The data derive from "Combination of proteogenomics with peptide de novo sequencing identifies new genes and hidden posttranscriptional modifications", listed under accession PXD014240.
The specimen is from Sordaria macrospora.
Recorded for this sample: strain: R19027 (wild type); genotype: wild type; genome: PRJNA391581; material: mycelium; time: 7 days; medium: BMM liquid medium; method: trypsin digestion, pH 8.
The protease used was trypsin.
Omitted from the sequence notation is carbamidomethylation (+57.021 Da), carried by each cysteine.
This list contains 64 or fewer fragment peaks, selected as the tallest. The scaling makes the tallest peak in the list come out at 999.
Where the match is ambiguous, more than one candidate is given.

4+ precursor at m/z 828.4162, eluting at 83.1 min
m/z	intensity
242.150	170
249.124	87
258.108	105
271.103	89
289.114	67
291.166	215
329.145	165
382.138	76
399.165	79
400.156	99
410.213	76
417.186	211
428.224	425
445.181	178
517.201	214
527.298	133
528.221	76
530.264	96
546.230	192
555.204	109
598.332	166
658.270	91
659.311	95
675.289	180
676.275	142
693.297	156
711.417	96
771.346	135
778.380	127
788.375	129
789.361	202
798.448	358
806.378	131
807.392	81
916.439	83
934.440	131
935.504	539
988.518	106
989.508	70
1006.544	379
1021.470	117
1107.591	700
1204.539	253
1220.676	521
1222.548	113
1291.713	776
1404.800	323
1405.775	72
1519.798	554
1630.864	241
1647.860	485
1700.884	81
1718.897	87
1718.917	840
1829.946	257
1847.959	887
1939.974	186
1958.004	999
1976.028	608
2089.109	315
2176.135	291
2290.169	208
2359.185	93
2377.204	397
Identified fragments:
  242.150 internal LQ
  249.124 internal TF
  258.108 internal QE
  271.103 internal SNS-H2O
  289.114 internal SNS
  291.166 y3
  329.145 internal QEA
  410.213 y4-H2O
  417.186 a4
  428.224 y4
  445.181 b4
  527.298 y5
  528.221 b5-H2O
  546.230 b5
  598.332 y6
  675.289 b6-H2O
  676.275 b6-NH3
  693.297 b6
  711.417 y7
  788.375 b7-H2O
  789.361 b7-NH3
  798.448 y8
  806.378 b7
  916.439 b8-H2O
  934.440 b8
  935.504 y9
  988.518 y19(2+)
  989.508 y10-NH3
  1006.544 y10
  1021.470 b9
  1107.591 y11
  1204.539 b11-H2O
  1220.676 y12
  1222.548 b11
  1291.713 y13
  1404.800 y14
  1519.798 y15
  1630.864 y16-NH3
  1647.860 y16
  1700.884 y17-H2O
  1718.917 y17
  1829.946 y18-H2O
  1847.959 y18
  1958.004 y19-H2O
  1976.028 y19
  2089.109 y20
  2176.135 y21
  2290.169 y22
  2359.185 y23-H2O
  2377.204 y23
First choice: NSGWTFLQSNSLQEAQDLALTAHSLAVHSGK, secure, 99%
Modified residues: none | Monoisotopic mass: 3309.6378 Da | Intensity explained: 90% | Bond coverage: 25 of 30 | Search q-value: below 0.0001 | Residues the ladder does not order: N1-W4, S29-K31